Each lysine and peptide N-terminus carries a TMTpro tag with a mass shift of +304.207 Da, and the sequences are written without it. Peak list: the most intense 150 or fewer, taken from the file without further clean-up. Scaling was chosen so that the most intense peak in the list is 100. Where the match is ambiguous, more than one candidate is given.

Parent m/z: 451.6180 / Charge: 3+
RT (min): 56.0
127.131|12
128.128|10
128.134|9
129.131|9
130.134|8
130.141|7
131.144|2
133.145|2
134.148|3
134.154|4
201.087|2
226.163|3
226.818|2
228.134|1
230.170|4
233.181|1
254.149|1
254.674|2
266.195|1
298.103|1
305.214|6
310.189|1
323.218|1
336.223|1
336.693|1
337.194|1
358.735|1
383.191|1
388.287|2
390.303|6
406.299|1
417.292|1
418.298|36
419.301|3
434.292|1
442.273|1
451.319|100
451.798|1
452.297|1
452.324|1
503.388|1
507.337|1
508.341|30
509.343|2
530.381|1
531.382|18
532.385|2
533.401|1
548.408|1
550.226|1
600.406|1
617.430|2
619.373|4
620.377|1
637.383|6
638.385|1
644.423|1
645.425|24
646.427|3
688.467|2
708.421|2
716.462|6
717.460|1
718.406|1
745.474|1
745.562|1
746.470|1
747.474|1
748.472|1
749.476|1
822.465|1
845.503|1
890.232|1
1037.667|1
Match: LINAEGK, 75% / IINAEGK, 25%
Measured neutral mass: 1351.832 Da
Interpreted peaks (top candidate):
127.13 → reporter
128.13 → reporter
128.13 → reporter
129.13 → reporter
130.13 → reporter
130.14 → reporter
131.14 → reporter
133.15 → reporter
134.15 → reporter
134.15 → reporter
201.09 → int AE
226.16 → y1++
228.13 → int IN
254.67 → y2++
305.21 → whole tag
310.19 → y3-H2O++
390.30 → a1
418.30 → b1
419.30 → b1 13C
434.29 → y1-NH3
503.39 → a2
508.34 → y2
509.34 → y2 13C
531.38 → b2
532.39 → b2 13C
617.43 → a3
619.37 → y3-H2O
620.38 → y3-H2O 13C
637.38 → y3
638.39 → y3 13C
645.43 → b3
646.43 → b3 13C
688.47 → a4
708.42 → y4
716.46 → b4
717.46 → b4 13C
822.47 → y5
845.50 → b5

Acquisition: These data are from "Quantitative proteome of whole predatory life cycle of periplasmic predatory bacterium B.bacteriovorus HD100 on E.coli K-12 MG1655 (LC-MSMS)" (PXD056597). Sample: Bdellovibrio bacteriovorus HD100. The sample: strain: HD100 and K-12 MG1655; material: cell pellet; genotype: wild type; medium: Ca/HEPES buffer. Proteolytic enzyme: trypsin. These spectra were measured on Orbitrap Fusion Lumos.